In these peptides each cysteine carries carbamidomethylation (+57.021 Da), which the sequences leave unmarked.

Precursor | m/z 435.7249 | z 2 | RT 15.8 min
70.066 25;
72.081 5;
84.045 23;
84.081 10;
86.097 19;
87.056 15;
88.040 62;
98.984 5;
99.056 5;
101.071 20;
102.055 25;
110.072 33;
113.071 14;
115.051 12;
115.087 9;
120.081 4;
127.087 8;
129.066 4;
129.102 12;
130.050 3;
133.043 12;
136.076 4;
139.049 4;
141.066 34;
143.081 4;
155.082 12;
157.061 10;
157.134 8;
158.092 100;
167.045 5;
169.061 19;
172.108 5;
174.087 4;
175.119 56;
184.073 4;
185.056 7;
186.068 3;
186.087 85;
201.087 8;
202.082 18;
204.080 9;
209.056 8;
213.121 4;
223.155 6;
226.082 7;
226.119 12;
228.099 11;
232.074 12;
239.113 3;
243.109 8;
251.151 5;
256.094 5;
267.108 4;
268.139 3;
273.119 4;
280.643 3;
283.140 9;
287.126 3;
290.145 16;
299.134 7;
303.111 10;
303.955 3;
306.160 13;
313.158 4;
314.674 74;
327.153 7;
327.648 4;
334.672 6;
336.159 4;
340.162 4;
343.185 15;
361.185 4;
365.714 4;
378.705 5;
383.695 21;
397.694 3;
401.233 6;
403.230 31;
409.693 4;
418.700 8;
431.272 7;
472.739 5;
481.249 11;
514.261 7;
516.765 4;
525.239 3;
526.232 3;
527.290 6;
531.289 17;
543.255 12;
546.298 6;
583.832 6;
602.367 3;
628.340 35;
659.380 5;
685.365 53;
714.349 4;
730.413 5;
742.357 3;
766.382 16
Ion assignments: 70.07: immonium P; 84.05: immonium Q-NH3; 86.10: immonium L/I; 87.06: a_1; 88.04: immonium D; 101.07: immonium Q; 127.09: int GP-CO; 129.07: int AG; 155.08: int GP; 158.09: a_2; 169.06: b_2-NH3; 175.12: y_1; 186.09: b_2; 226.08: b_3-NH3; 226.12: int PQ; 243.11: b_3; 273.12: y_2-NH3; 283.14: int GPQ; 290.15: y_2; 306.16: y_5-NH3^2; 314.67: y_5^2; 334.67: y_6-NH3^2; 340.16: b_4; 343.19: y_6^2; 378.71: y_7^2; 403.23: y_3; 514.26: y_4-NH3; 531.29: y_4; 628.34: y_5; 685.37: y_6
Suggested sequence: NAGPQIDR, 99%
Precursor error: -0.3 ppm
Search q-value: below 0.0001
Organism: Mus musculus
Observed mass: 869.435 Da
Residues the ladder does not order: none

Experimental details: Sample from Mus musculus. Tissue proteins run briefly into an SDS-PAGE gel, single band excised, trypsin digested; label-free shotgun LC-MS/MS on a Q Exactive HF; Mascot search against mouse SwissProt. Proteolysis was carried out with trypsin. These are HCD spectra acquired on Q Exactive HF.